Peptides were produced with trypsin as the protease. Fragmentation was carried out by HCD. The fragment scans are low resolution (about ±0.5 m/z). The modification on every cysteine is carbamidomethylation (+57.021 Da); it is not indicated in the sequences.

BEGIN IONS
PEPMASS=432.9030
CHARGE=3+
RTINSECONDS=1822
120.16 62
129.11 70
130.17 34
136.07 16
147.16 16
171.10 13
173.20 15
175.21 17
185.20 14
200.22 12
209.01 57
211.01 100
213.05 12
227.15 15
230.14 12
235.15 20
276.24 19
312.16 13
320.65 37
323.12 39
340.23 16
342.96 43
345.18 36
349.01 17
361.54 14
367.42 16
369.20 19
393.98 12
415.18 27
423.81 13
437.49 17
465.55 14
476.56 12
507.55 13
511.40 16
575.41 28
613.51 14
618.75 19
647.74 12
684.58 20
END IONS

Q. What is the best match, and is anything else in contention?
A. FKEAHPEIPTK (99%)

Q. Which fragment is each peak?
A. 147.16 is y1 | 345.18 is y3 | 173.20 is y3++ | 684.58 is y6 | 342.96 is y6++ | 511.40 is y9++ | 575.41 is y10++ | 276.24 is b2 | 613.51 is b5 | 129.11 is y1-H2O | 120.16 is imm. F

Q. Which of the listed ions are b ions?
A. b2 and b5.

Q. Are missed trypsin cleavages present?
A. Cleavage did not occur after K2; the total is 1.